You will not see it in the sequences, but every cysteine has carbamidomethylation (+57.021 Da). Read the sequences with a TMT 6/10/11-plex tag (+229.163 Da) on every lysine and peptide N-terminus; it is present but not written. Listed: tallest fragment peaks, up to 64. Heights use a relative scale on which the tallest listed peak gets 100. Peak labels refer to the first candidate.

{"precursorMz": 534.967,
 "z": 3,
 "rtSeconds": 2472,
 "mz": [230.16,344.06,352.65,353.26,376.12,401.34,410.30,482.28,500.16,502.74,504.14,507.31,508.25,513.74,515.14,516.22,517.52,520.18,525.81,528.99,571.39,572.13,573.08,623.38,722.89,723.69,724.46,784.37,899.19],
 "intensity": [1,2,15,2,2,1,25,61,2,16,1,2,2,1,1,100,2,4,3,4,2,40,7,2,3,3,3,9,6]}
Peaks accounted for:
y4²⁺: 352.65
y5²⁺: 410.30
y7²⁺: 516.22
b3: 572.13
b5: 784.37
b6: 899.19
p-H2O³⁺: 528.99
b3 iso1: 573.08
Interpretation: NLDPDDTARK, probability 99%
Source protein: SH3 and multiple ankyrin repeat domains protein 2 (Shank2, Q80Z38)
Protein's organism: Mus musculus
Neutral mass: 1601.879 Da

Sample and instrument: Sample species: Mus musculus. Lysates acetone precipitated, reduced, alkylated, trypsin digested, TMT labelled and mixed, high pH reversed-phase fractionated into 24 concatenated fractions; nanoLC C18 on Orbitrap Fusion Lumos in SPS-MS3 mode. enzyme=trypsin. Note that fragmentation was by CID. Fragment tolerance: 0.5 m/z.